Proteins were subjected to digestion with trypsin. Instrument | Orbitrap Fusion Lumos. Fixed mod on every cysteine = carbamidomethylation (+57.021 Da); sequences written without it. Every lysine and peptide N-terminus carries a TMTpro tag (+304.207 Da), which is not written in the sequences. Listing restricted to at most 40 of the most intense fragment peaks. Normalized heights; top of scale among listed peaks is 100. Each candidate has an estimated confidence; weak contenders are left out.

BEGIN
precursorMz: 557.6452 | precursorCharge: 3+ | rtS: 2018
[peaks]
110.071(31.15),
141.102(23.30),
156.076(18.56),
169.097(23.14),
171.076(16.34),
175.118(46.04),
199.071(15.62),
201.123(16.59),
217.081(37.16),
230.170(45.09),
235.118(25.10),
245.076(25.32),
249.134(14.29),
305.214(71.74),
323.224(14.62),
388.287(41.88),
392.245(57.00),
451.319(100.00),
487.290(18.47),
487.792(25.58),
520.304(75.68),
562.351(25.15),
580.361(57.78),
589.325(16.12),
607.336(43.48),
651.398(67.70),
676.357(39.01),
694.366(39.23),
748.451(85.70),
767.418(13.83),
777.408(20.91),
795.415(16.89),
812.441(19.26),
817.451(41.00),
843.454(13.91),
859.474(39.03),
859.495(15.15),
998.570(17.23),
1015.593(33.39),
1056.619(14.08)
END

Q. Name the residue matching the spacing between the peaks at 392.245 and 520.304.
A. Observed difference: 128.059. Matching residue: glutamine (Q). Residue mass: 128.059.

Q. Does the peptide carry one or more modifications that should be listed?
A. Modifications to report: none.

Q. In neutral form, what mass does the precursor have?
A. Computed: 1669.914 Da. Method: (m/z − 1.00728) × 3.

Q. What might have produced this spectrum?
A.
  SQSSTQPAEK	almost certain

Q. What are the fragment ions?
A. internal PA-CO at 141.102, internal PA at 169.097, intact tag at 305.214, b1 at 392.245, y1 at 451.319, b2 at 520.304, y2-H2O at 562.351, y2 at 580.361, b3-H2O at 589.325, b3 at 607.336, y3 at 651.398, b4-H2O at 676.357, b4 at 694.366, y4 at 748.451, a5 at 767.418, b5-H2O at 777.408, b5 at 795.415, y5-NH3 at 859.474

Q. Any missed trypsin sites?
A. No.

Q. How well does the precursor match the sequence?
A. theoretical_mz=557.6450; error=+0.3 ppm.

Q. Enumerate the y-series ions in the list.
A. y1, y2, y3 and y4.

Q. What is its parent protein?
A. Serine/threonine-protein phosphatase 1 regulatory subunit 10 (Ppp1r10, Q80W00), residues 146 to 155.